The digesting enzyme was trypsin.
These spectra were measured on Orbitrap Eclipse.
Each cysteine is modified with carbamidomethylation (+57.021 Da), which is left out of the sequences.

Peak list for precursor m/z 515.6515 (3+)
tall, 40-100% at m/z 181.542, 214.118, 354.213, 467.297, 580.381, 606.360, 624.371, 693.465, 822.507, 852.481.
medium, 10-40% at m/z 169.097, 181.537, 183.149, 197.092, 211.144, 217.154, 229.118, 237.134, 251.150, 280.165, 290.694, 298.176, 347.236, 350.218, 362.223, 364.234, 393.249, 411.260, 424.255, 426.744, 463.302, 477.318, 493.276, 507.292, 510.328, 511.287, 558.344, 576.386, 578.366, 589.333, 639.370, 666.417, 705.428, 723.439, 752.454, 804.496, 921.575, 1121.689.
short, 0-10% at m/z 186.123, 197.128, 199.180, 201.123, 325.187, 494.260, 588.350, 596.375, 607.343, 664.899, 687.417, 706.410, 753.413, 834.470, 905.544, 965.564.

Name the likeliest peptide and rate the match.
1) VNPLSLVEIILHVV: 0.99

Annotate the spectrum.
y2 217.154
y3 354.213
y4 467.297
y5 580.381
y5++ 290.694
y6 693.465
y6++ 347.236
y7 822.507
y8 921.575
y10 1121.689
y12++ 666.417
b2 214.118
b4 424.255
b5 511.287
b6 624.371
b7 723.439
b8 852.481
b9 965.564
b12++ 664.899
y7-H2O 804.496
b2-NH3 197.092
b5-H2O 493.276
b5-NH3 494.260
b6-H2O 606.360
b6-NH3 607.343
b7-H2O 705.428
b7-NH3 706.410
b8-H2O 834.470
a2 186.123
a6 596.375
int PL-CO 183.149
int LS 201.123
int PL 211.144
int VE 229.118
int HV 237.134
int LH 251.150
int PLS-H2O 280.165
int PLS 298.176
int NPL 325.187
int LHV 350.218
int ILH 364.234
int PLSL 411.260
int ILHV 463.302
int IILH 477.318
int PLSLV 510.328
int PLSLVE 639.370

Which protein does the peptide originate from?
26S proteasome non-ATPase regulatory subunit 13 (PSMD13, Q9UNM6), residues 71 to 84.

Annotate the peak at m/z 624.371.
What appears at m/z 624.371 is b6, namely the first 6 residues (VNPLSL), charge 1+.